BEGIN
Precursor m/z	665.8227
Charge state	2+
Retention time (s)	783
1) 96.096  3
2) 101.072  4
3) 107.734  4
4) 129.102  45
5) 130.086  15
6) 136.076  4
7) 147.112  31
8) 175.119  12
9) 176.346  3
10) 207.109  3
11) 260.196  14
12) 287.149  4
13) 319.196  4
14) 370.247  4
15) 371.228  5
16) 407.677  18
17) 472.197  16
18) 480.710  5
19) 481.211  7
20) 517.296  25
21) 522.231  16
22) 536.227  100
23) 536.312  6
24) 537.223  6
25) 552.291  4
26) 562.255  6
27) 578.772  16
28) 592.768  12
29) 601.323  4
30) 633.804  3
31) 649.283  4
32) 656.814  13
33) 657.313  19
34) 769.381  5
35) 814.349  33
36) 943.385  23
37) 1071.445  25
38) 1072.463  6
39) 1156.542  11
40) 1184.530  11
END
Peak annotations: 147.11 [y1], 260.20 [y2], 517.30 [y4], 769.38 [y6], 562.26 [b4], 814.35 [b6], 407.68 [b6 2+], 943.39 [b7], 472.20 [b7 2+], 1071.45 [b8], 536.23 [b8 2+], 1184.53 [b9], 592.77 [b9 2+], 129.10 [y1-H2O], 130.09 [y1-NH3], 370.25 [y3-H2O], 371.23 [y3-NH3], 287.15 [b2-NH3], 1156.54 [a9], 656.81 [precursor-H2O 2+], 657.31 [precursor-NH3 2+], 101.07 [imm(Q)]
Best candidate: FREEHDEQIK, 0.98
Mass error: -0.4 ppm; Matched intensity: 80%; Bond coverage: 5 of 9; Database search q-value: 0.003; Neutral mass: 1329.631 Da; Order taken from the database: F1-E4, H5-D6

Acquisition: enzyme=trypsin.